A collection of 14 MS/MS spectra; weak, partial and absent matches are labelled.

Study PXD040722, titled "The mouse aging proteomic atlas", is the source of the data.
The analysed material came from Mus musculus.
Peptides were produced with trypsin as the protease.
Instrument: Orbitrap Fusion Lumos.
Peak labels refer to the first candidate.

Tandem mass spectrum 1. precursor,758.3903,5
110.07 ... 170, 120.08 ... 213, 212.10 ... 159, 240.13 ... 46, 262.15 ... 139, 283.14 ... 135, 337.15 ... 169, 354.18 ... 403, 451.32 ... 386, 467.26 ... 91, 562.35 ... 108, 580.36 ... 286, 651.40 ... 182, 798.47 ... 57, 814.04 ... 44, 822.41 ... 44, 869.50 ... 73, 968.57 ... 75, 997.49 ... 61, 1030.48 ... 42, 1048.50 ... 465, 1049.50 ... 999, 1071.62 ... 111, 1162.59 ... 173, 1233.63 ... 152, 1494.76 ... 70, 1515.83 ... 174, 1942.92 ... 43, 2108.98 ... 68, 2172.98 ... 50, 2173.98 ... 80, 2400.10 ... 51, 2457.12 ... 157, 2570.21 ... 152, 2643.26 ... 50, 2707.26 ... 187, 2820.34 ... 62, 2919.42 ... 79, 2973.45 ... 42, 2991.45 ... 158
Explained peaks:
  451.32 y1
  580.36 y2
  651.40 y3
  798.47 y4
  869.50 y5
  968.57 y6
  1071.62 b6
  1494.76 b9
  1942.92 b12
  2172.98 b14
  2400.10 b16
  2457.12 b17
  2570.21 b18
  2707.26 b19
  2820.34 b20
  2919.42 b21
  997.49 b22^3+
  562.35 y2-H2O
  2108.98 b14-CH4SO
  2643.26 b19-CH4SO
  2973.45 b22-NH3
  110.07 imm(H)
  120.08 imm(F)
  2173.98 b14 13C
Proposed peptides: {"[TMTpro]-RLRPEDM[Oxidation]FETW[Dioxidation]EDDLNGIHIVAFAEK[TMTpro]": "85%"}
Molecular formula: C156[13C]14H261N39[15N]4O52S

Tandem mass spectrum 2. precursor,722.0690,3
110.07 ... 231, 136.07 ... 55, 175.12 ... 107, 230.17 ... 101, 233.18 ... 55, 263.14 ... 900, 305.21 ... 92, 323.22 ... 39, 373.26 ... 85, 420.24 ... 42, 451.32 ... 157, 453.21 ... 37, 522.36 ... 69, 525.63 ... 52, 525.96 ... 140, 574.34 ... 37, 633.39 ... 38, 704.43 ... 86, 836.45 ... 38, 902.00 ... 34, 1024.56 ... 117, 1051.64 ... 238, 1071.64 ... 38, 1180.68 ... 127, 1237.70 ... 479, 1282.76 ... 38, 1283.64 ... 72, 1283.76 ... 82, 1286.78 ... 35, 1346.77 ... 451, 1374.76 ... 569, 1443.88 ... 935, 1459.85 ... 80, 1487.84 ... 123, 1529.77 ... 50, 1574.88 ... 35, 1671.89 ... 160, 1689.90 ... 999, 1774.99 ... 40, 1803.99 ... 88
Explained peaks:
  263.14 y2
  1051.64 b4
  1180.68 b5
  1237.70 b6
  1374.76 b7
  1487.84 b8
  1574.88 b9
  1689.90 b10
  902.00 b11^2+
  1671.89 b10-H2O
  836.45 b10-H2O^2+
  1346.77 a7
  1459.85 a8
  453.21 int. HLSD
  110.07 imm(H)
  305.21 tag ion
Proposed peptides: {"[TMTpro]-K[TMTpro]AQDEGHLSDIVPF": "99%"}
Molecular formula: C85[13C]14H156N20[15N]4O29

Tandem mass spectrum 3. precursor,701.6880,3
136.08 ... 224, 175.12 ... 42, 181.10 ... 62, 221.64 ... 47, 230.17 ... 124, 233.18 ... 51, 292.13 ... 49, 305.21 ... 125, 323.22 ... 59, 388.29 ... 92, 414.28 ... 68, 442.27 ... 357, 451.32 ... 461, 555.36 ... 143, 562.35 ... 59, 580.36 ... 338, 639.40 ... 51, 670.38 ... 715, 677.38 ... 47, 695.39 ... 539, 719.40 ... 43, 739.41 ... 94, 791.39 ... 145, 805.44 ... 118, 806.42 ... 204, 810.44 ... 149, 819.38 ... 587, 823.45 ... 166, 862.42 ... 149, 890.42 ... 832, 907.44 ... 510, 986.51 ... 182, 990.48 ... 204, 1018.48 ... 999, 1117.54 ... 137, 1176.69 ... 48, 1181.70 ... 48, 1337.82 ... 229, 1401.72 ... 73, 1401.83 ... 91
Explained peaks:
  451.32 y1
  580.36 y2
  695.39 y3
  823.45 y4
  986.51 y5
  442.27 b1
  221.64 b1^2+
  555.36 b2
  670.38 b3
  819.38 b4
  890.42 b5
  1018.48 b6
  1117.54 b7
  562.35 y2-H2O
  677.38 y3-H2O
  805.44 y4-H2O
  806.42 y4-NH3
  414.28 a1
  791.39 a4
  862.42 a5
  990.48 a6
  292.13 int. YQ
  136.08 imm(Y)
  305.21 tag ion
Proposed peptides: {"[+304.2071]-HIDC[+45.9877]AQVYQN[+0.9840]EK[+304.2071]": "90%"}

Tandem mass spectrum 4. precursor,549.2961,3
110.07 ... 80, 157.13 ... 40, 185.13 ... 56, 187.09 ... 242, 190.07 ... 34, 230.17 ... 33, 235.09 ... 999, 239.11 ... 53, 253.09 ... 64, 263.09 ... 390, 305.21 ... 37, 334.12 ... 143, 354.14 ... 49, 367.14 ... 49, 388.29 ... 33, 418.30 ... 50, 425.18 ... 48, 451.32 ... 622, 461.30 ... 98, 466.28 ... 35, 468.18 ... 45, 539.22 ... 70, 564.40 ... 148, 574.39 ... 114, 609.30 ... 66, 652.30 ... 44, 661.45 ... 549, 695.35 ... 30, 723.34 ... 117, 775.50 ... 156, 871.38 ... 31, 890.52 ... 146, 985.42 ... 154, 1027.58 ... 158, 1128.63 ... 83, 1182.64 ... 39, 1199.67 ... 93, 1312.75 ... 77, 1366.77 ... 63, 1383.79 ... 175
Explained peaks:
  451.32 y1
  564.40 y2
  661.45 y3
  775.50 y4
  890.52 y5
  1027.58 y6
  1128.63 y7
  1199.67 y8
  1312.75 y9
  1383.79 y10
  263.09 b2
  334.12 b3
  871.38 b8
  985.42 b9
  1182.64 y8-NH3
  1366.77 y10-NH3
  235.09 a2
  157.13 int. LA-CO
  185.13 int. LA
  239.11 int. TH
  253.09 int. HD
  354.14 int. THD
  367.14 int. HDN
  425.18 int. ATHD
  468.18 int. THDN
  110.07 imm(H)
  305.21 tag ion
Proposed peptides: {"C[+45.9877]LALATHDNPLK[+304.2071]": "90%"}

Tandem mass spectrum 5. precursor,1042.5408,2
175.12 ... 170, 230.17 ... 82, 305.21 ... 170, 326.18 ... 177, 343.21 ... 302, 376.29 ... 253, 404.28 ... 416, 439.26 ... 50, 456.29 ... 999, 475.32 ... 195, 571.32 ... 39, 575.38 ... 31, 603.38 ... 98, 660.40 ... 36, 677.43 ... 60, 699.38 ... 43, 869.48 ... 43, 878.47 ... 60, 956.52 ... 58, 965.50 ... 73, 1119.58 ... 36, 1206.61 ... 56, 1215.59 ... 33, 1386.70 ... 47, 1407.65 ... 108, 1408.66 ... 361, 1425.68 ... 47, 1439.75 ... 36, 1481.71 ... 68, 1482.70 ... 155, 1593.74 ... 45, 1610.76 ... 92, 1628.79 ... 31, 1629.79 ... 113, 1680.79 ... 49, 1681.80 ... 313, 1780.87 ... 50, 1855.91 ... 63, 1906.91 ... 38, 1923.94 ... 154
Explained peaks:
  175.12 y1
  343.21 y3
  456.29 y4
  571.32 y5
  699.38 y6
  869.48 y8
  956.52 y9
  1119.58 y10
  1206.61 y11
  1481.71 y13
  1680.79 y15
  404.28 b1
  475.32 b2
  603.38 b3
  660.40 b4
  878.47 b5
  965.50 b6
  1215.59 b8
  1628.79 b12
  326.18 y3-NH3
  439.26 y4-NH3
  1407.65 y12-NH3
  1610.76 b12-H2O
  376.29 a1
  575.38 a3
  305.21 tag ion
Proposed peptides: {"[TMTpro]-VAQGW[Dioxidation]SYSAVQDIPAR": "90%"}
Molecular formula: C86[13C]7H143N23[15N]2O29

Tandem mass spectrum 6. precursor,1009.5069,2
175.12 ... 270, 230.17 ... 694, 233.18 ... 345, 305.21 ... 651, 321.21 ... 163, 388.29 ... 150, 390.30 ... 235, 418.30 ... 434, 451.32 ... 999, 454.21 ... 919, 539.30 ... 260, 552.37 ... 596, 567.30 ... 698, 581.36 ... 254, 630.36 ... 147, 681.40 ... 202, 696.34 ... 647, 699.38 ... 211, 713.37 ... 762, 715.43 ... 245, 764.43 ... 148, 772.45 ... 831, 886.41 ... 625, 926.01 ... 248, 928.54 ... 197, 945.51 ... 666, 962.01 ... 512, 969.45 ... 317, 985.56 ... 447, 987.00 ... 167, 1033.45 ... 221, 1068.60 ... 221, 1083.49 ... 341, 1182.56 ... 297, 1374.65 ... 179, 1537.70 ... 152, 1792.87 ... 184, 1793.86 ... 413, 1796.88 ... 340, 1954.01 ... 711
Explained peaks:
  451.32 y1
  552.37 y2
  715.43 y3
  772.45 y4
  928.54 y6
  985.56 y7
  454.21 b1
  567.30 b2
  696.34 b3
  886.41 b4
  1033.45 b5
  1068.60 y8-CH4SO
  969.45 b5-CH4SO
  1083.49 b7-CH4SO
  1182.56 b8-CH4SO
  539.30 a2
  305.21 tag ion
Proposed peptides: {"[+304.2071]-C[+45.9877]IEW[+3.9949]M[+15.9949]GGVGYTK[+304.2071]": "40%"}

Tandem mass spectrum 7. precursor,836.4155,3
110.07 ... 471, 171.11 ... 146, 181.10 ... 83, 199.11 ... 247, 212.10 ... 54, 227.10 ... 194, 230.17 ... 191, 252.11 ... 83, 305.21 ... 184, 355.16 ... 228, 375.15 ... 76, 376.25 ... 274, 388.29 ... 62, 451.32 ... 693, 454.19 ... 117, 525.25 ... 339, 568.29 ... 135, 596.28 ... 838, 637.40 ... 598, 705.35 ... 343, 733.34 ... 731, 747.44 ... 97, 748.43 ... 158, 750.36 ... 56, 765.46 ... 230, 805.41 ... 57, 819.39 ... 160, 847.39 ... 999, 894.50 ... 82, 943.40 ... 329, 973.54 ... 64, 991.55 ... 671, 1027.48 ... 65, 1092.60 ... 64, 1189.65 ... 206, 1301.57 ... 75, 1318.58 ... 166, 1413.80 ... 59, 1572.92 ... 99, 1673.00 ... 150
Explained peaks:
  451.32 y1
  637.40 y2
  765.46 y3
  894.50 y4
  991.55 y5
  1092.60 y6
  1189.65 y7
  376.25 b1
  525.25 b2
  596.28 b3
  733.34 b4
  847.39 b5
  1318.58 b10
  747.44 y3-H2O
  748.43 y3-NH3
  973.54 y5-H2O
  1027.48 b7-H2O
  568.29 a3
  705.35 a4
  819.39 a5
  171.11 int. PT-CO
  181.10 int. PT-H2O
  199.11 int. PT
  212.10 int. NP
  227.10 int. PE
  252.11 int. HN
  355.16 int. PEQ
  375.15 int. TGTD
  110.07 imm(H)
  305.21 tag ion
Proposed peptides: {"[+304.2071]-AC[+45.9877]AHNPTGTDPTPEQWK[+304.2071]": "90%"}

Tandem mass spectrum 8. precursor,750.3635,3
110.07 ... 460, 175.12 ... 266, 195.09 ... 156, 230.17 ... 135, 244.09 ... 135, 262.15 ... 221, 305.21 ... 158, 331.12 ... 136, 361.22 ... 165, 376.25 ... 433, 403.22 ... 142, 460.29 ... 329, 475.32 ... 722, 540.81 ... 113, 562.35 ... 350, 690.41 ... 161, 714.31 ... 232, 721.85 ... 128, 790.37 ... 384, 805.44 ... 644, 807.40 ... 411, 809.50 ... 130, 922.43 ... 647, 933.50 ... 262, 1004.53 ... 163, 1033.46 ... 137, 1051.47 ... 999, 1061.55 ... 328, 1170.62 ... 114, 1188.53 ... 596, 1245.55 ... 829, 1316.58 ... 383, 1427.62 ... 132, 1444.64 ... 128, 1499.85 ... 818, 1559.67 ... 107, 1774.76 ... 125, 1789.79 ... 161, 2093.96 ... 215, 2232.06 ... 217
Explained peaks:
  175.12 y1
  262.15 y2
  361.22 y3
  460.29 y4
  807.40 y6
  922.43 y7
  1051.47 y8
  1188.53 y9
  1245.55 y10
  1316.58 y11
  1444.64 y12
  1559.67 y13
  1774.76 y15
  376.25 b1
  475.32 b2
  562.35 b3
  690.41 b4
  805.44 b5
  933.50 b6
  1004.53 b7
  1061.55 b8
  721.85 b11^2+
  1789.79 b13
  790.37 y6-NH3
  1033.46 y8-H2O
  1427.62 y12-NH3
  714.31 y12-NH3^2+
  195.09 int. GH
  244.09 int. QD
  331.12 int. SQD
  110.07 imm(H)
  305.21 tag ion
Proposed peptides: {"[TMTpro]-AVSQDQAGHEDW[Dioxidation]EVVSR": "90%"}
Molecular formula: C88[13C]7H146N26[15N]2O35

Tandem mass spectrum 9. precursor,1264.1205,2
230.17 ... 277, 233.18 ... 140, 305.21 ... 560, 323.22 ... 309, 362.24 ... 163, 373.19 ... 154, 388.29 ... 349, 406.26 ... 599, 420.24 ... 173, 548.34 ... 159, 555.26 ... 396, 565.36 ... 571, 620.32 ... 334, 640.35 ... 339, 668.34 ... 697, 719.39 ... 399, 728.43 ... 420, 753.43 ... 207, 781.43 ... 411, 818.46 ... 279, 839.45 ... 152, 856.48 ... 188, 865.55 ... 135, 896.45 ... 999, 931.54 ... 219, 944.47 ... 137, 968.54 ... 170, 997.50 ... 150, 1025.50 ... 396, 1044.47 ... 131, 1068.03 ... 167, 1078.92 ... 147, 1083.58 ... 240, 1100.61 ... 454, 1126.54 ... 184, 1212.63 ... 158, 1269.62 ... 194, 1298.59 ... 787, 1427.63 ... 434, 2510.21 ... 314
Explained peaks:
  565.36 y2
  728.43 y3
  856.48 y4
  1100.61 y6
  406.26 b1
  555.26 b2
  668.34 b3
  781.43 b4
  896.45 b5
  1025.50 b6
  1126.54 b7
  1298.59 b9
  1427.63 b10
  548.34 y2-NH3
  839.45 y4-NH3
  1083.58 y6-NH3
  1212.63 y7-NH3
  640.35 a3
  753.43 a4
  997.50 a6
  373.19 int. PFQ
  305.21 tag ion
Proposed peptides: {"[+304.2071]-TC[+45.9877]LLN[+0.9840]ETGDEPFQYK[+304.2071]N": "90%"}

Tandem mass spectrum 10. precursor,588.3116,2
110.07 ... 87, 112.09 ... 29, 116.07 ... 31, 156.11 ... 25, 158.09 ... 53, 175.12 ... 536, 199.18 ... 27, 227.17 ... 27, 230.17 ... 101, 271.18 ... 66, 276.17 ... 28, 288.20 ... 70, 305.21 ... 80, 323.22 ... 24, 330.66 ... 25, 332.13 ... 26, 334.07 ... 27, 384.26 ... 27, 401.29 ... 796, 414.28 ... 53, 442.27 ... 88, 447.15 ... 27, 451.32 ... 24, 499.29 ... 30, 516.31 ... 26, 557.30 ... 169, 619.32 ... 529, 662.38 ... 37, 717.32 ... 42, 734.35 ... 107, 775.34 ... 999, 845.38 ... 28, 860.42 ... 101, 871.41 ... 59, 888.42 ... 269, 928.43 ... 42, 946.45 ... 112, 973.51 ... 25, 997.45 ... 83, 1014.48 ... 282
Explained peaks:
  175.12 y1
  288.20 y2
  401.29 y3
  516.31 y4
  619.32 y5
  734.35 y6
  442.27 b1
  557.30 b2
  775.34 b4
  888.42 b5
  158.09 y1-NH3
  271.18 y2-NH3
  384.26 y3-NH3
  499.29 y4-NH3
  717.32 y6-NH3
  414.28 a1
  860.42 a5
  199.18 int. LL-CO
  227.17 int. LL
  332.13 int. CDL
  334.07 int. DCD
  447.15 int. DCDL
  110.07 imm(H)
  112.09 imm(R-NH3)
  305.21 tag ion
Proposed peptides: {"[+304.2071]-HDCDLLR": "90%"}

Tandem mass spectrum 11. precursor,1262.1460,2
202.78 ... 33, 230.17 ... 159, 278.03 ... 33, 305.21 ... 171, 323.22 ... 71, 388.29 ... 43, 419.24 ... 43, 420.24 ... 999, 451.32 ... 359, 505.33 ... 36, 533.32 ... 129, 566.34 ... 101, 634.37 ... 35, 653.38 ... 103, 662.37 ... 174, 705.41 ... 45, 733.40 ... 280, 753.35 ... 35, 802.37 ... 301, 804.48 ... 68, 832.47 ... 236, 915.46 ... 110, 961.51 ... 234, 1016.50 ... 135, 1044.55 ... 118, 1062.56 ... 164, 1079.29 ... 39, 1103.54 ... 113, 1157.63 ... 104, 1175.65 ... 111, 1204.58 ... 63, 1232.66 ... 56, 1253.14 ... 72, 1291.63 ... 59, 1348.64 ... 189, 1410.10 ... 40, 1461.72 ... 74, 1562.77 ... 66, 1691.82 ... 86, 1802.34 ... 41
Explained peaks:
  451.32 y1
  566.34 y2
  653.38 y3
  802.37 y4
  915.46 y5
  1016.50 y6
  1103.54 y7
  1204.58 y8
  1291.63 y9
  1348.64 y10
  1461.72 y11
  1562.77 y12
  1691.82 y13
  420.24 b1
  533.32 b2
  662.37 b3
  733.40 b4
  832.47 b5
  961.51 b6
  1062.56 b7
  1175.65 b8
  1232.66 b9
  1044.55 b7-H2O
  1157.63 b8-H2O
  505.33 a2
  634.37 a3
  705.41 a4
  804.48 a5
  1253.14 prec-H2O^2+
  305.21 tag ion
Proposed peptides: {"[+304.2071]-N[+0.9840]LEAVETLGSTSTIC[+45.9877]SDK[+304.2071]": "90%"}

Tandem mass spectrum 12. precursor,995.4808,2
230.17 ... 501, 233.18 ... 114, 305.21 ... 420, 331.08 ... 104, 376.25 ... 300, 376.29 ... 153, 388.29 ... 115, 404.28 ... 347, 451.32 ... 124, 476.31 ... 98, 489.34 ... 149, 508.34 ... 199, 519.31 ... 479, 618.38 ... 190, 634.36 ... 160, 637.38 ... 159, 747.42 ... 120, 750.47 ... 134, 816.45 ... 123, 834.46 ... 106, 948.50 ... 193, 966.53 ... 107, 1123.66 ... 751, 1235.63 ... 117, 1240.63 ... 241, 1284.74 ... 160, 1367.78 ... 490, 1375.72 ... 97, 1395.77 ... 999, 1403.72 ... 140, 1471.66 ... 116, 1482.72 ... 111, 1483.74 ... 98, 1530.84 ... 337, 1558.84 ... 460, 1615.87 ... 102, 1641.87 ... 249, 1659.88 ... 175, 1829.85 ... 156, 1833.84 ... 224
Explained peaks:
  331.08 y2
  1471.66 y10
  404.28 b1
  519.31 b2
  1123.66 b5
  634.36 b7^2+
  1395.77 b8
  1558.84 b9
  1659.88 b10
  1641.87 b10-H2O
  376.29 a1
  1367.78 a8
  1530.84 a9
  305.21 tag ion
Proposed peptides: {"[+304.2071]-VDK[+304.2071]GDSGQYTC[+45.9877]Y": "90%"}

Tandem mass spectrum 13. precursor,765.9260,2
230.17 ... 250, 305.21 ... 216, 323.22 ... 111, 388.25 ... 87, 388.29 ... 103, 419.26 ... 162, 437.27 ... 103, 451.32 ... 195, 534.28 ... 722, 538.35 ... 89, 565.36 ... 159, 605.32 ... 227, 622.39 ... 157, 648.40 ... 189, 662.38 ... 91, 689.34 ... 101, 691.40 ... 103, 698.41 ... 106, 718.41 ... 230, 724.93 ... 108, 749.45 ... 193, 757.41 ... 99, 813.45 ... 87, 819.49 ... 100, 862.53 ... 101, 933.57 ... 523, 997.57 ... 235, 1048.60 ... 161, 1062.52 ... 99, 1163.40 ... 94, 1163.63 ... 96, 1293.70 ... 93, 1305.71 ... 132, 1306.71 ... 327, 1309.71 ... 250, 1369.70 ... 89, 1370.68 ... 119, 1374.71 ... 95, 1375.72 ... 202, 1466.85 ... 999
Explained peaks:
  451.32 y1
  565.36 y2
  813.45 y4
  997.57 y6
  419.26 b1
  534.28 b2
  605.32 b3
  718.41 b4
  648.40 y3-CH4SO
  749.45 y4-CH4SO
  862.53 y5-CH4SO
  933.57 y6-CH4SO
  1048.60 y7-CH4SO
  1062.52 b7-H2O
  757.41 prec-NH3^2+
  305.21 tag ion
Proposed peptides: {"[TMTpro]-NN[Deamidated]AITM[Oxidation]NK[TMTpro]": "99%"}
Molecular formula: C52[13C]14H113N13[15N]4O21S

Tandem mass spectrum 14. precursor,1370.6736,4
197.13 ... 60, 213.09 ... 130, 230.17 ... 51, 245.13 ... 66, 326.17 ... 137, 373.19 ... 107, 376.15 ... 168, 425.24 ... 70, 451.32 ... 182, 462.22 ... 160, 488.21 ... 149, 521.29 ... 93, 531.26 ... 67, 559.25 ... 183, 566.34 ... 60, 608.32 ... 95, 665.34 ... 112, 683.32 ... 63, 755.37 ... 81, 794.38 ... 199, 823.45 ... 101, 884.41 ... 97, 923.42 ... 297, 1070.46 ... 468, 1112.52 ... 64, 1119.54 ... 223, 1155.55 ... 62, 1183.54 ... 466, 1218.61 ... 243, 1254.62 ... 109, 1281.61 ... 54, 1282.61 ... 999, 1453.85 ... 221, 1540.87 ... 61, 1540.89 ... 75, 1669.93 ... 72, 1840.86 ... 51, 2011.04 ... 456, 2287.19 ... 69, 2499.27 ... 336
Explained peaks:
  451.32 y1
  566.34 y2
  823.45 y4
  1453.85 y7
  1540.89 y8
  1669.93 y9
  2011.04 y12
  2287.19 y14
  2499.27 y16
  521.29 b2
  608.32 b3
  665.34 b4
  794.38 b5
  923.42 b6
  1070.46 b7
  1183.54 b8
  1282.61 b9
  1840.86 b14
  1119.54 b8-CH4SO
  1218.61 b9-CH4SO
  1155.55 a8
  1254.62 a9
  197.13 int. VP
  213.09 int. PD
  245.13 int. PF
  326.17 int. PVE
  373.19 int. PFQ
  376.15 int. PDY
  425.24 int. PVEV
  488.21 int. PFQD
  559.25 int. PFQDA
  683.32 int. PVEVEE
Proposed peptides: {"[TMTpro]-SESGEEM[Oxidation]LVPFQDAPVEVEENTELPDYLPEDESPTK[TMTpro]EQDK[TMTpro] at M+1": "90%"}
Molecular formula: C219[13C]21H372N48[15N]6O88S